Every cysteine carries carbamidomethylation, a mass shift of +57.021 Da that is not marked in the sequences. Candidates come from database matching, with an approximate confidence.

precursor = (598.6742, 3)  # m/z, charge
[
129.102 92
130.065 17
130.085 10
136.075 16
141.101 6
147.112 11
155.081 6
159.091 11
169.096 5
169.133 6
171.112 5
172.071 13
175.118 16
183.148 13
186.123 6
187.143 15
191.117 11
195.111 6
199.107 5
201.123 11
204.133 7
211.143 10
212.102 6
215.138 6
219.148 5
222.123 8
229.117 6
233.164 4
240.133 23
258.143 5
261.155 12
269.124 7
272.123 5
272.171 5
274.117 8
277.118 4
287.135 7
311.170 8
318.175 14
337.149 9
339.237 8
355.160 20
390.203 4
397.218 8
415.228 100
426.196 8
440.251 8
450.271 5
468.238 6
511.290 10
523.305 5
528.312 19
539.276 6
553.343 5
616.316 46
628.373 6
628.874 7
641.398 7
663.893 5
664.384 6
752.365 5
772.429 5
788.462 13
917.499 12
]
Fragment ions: 147.11: y1, 204.13: y2, 261.16: y3, 318.18: y4, 415.23: y5, 528.31: y6, 641.40: y7, 788.46: y8, 917.50: y9, 523.31: y10^2, 628.37: y12^2, 663.89: y13^2, 240.13: b2, 355.16: b3, 468.24: b4, 539.28: b5, 129.10: y1-H2O, 130.09: y1-NH3, 186.12: y2-H2O, 511.29: y6-NH3, 222.12: b2-H2O, 337.15: b3-H2O, 440.25: a4, 172.07: int GGG, 212.10: int PGG, 269.12: int PGGG, 339.24: int PLK, 390.20: int EFI, 628.87: y12^2 iso1
Call: (pyro)-QKDLAPLKEFILPGGGK, probability 0.99
Chemical formula: C84H136N20O23
Matched intensity: 59%
Backbone bonds with an ion: 14 of 16
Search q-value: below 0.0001
Source protein: Corrinoid adenosyltransferase (yvqK, A0A0K2GBC6)
Protein positions: 112-128
Order taken from the database: Q1-K2, P6-L7

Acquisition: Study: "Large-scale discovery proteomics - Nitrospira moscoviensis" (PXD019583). The origin of the sample is Nitrospira moscoviensis. Conditions of this sample: run type: fraction series; strain: M-1; genome: NZ_CP011801.1; material: cells; medium: NOB mineral salts medium with nitrite; setting: membrane bioreactor, steady state; extract: soluble protein fraction, high pH reversed-phase fractionated; fraction: high pH fraction 6. Proteins were digested with trypsin. Which instrument? Q Exactive.